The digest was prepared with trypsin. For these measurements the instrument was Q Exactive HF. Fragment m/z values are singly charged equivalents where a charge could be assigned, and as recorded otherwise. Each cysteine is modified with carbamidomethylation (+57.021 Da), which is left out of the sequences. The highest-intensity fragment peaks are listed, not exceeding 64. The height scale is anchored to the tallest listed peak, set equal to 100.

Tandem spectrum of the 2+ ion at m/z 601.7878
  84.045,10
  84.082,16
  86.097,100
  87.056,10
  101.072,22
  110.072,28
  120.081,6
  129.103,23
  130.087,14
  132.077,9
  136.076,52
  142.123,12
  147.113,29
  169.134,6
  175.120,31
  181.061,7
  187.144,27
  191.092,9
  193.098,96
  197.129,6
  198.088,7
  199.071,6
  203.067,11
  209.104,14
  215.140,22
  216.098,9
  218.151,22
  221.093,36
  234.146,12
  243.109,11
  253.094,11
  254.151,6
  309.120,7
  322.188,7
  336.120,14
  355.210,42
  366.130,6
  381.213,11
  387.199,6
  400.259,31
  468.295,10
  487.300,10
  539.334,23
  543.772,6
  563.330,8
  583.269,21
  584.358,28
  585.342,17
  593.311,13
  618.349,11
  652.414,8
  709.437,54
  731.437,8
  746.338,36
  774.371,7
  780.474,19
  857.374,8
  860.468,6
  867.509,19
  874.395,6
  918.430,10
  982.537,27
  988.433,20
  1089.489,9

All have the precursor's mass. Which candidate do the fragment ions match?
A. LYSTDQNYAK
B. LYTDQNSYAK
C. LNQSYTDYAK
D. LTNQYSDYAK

D, which is LTNQYSDYAK. Ion types: b and y; matched: 4 for A, 4 for B, 4 for C and 9 for D.

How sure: almost certain
Explained peaks:
84.045 → Q-NH3 immonium
84.082 → K-NH3 immonium
86.097 → L/I immonium
87.056 → N immonium
101.072 → Q immonium
129.103 → y1-H2O+
130.087 → y1-NH3+
136.076 → Y immonium
147.113 → y1+
187.144 → a2+
197.129 → b2-H2O+
215.140 → b2+
218.151 → y2+
366.130 → int. YSD
381.213 → y3+
583.269 → y5+
746.338 → y6+
857.374 → y7-NH3+
874.395 → y7+
988.433 → y8+
1089.489 → y9+